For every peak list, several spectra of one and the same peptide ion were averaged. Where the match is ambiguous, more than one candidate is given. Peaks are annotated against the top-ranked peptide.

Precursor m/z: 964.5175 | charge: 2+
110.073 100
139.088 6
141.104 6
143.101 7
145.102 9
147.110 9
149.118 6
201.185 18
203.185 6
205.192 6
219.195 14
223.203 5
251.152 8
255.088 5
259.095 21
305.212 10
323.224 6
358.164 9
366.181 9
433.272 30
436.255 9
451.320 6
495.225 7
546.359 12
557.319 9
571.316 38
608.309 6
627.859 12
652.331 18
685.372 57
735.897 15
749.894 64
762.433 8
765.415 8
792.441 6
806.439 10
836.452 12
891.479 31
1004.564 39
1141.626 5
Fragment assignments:
* 110.073 = Imm-H
* 251.152 = int LH
* 259.095 = int EE
* 305.212 = intact tag
* 358.164 = int LDE
* 366.181 = int HLD
* 433.272 = b1
* 495.225 = int HLDE
* 546.359 = b2
* 571.316 = b7^2
* 627.859 = b8^2
* 685.372 = b9^2
* 749.894 = b10^2
* 762.433 = b4
* 806.439 = b11^2
* 891.479 = b5
* 1004.564 = b6
* 1141.626 = b7
Call: (+304.21)-QISEELHLDEILNA
Confidence: 99%
Modifications: an iTRAQ 8-plex tag on the N-terminus | Elemental formula: C77[13C]7H138N21[15N]O29 | Calculated monoisotopic mass: 1927.0205 Da | From protein: Flavodoxin 1 (fldA, P61949) | Taxon: Escherichia coli | Stretches of unproven order: S3-E4, L12-A14

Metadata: The sample analysed here came from Escherichia coli. Fragmentation | HCD.